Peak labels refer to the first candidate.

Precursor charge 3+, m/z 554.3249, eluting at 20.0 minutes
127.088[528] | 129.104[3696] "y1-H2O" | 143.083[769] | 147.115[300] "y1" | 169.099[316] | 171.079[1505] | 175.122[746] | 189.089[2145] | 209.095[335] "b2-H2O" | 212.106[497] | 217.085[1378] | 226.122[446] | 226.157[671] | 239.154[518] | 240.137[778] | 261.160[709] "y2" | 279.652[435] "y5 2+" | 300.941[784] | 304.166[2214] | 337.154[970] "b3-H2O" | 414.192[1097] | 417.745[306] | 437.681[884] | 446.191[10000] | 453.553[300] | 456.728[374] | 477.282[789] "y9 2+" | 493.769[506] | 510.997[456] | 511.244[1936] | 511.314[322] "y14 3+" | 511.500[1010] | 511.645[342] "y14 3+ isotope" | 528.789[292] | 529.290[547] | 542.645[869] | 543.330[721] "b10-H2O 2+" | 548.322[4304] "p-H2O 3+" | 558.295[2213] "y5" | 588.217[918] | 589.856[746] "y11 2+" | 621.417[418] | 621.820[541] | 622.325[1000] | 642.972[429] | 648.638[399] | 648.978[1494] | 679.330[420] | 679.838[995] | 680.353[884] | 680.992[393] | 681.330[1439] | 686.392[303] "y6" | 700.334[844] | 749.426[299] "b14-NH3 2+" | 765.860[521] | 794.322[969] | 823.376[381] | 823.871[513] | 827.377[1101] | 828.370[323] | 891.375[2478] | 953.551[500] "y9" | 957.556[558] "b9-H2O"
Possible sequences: {"EPQKPKPAVKPAENK": 0.90}
Monoisotopic mass: 1659.9308 Da
Mass error: +13.3 ppm
Explained intensity: 27%
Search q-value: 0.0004
From protein: Translation initiation factor IF-2 (infB, A0AB35FX10)
Location: 155-169
Protein's organism: Leuconostoc gelidum

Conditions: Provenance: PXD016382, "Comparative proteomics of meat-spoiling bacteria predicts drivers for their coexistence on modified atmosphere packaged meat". Sample details: material: bacterial cells; medium: meat simulation medium; time: exponential growth phase. The enzyme used for digestion was trypsin. Measured on Q Exactive HF-X (HCD).